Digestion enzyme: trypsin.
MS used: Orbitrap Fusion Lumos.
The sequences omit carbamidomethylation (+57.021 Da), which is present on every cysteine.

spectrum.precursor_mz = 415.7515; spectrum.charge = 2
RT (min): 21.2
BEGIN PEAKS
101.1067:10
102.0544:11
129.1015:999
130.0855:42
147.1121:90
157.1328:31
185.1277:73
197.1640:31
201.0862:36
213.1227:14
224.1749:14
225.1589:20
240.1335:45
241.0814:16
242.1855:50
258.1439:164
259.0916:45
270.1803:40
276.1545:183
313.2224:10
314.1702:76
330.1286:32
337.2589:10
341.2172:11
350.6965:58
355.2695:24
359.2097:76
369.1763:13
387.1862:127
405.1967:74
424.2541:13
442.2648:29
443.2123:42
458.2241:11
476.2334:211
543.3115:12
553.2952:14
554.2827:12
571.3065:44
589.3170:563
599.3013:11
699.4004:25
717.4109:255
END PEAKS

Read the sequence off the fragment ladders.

The 2+ precursor at m/z 415.7515 corresponds to a neutral mass of 829.488 Da.

y series, reading in from the C-terminus, initial value water plus a proton (19.018):
y1 147.1121: +128.0943 = K
y2 276.1545: +129.0424 = E
y3 405.1967: +129.0422 = E
y4 476.2334: +71.0367 = A
y5 589.3170: +113.0836 = L/I
y6 717.4109: +128.0939 = K
Gap from the last y ion to MH+: 113.08 = L/I

The b series goes from the N-terminus, and its starting value is a proton (1.007):
b2 242.1855: +241.1782 = a gap, perhaps K + L/I
b3 355.2695: +113.0840 = L/I

The peptide in the match is IKLAEEK, at 829.491 Da by calculation. Note that the steps do not separate L from I.

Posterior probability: 0.99
Ions assigned: 147.11 [y1] | 276.15 [y2] | 405.20 [y3] | 476.23 [y4] | 589.32 [y5] | 717.41 [y6] | 359.21 [y6++] | 242.19 [b2] | 355.27 [b3] | 129.10 [y1-H2O] | 130.09 [y1-NH3] | 258.14 [y2-H2O] | 387.19 [y3-H2O] | 458.22 [y4-H2O] | 571.31 [y5-H2O] | 699.40 [y6-H2O] | 350.70 [y6-NH3++] | 224.17 [b2-H2O] | 225.16 [b2-NH3] | 337.26 [b3-H2O] | 157.13 [internal LA-CO] | 185.13 [internal LA] | 201.09 [internal AE] | 241.08 [internal EE-H2O] | 259.09 [internal EE] | 313.22 [internal KLA] | 314.17 [internal LAE] | 330.13 [internal AEE] | 442.26 [internal KLAE] | 443.21 [internal LAEE] | 101.11 [imm(K)] | 102.05 [imm(E)]